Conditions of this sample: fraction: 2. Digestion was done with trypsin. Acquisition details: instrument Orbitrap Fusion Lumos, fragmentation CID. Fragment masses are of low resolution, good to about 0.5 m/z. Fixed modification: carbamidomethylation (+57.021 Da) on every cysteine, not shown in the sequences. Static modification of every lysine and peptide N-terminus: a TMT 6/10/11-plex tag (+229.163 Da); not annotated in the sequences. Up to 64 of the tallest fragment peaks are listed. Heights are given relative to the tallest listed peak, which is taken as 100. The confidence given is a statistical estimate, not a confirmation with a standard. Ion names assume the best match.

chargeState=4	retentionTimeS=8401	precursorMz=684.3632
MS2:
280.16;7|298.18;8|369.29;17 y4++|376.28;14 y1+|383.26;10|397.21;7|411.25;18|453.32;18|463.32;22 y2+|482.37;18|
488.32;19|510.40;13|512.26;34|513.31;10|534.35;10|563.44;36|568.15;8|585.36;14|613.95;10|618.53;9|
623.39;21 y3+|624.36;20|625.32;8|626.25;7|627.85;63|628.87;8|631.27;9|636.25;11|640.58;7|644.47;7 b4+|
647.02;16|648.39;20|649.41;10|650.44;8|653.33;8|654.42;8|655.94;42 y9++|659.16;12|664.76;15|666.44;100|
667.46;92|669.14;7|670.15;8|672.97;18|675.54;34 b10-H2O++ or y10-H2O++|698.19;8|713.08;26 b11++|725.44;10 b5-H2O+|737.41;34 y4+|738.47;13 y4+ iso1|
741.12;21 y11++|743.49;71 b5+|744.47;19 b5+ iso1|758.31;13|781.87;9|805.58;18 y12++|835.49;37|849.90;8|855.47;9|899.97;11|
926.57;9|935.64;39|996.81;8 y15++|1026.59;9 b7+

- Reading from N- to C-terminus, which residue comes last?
  Lysine, symbol K.

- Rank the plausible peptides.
  - SILTVPWVELGGECNINCSK [near certain, 99%]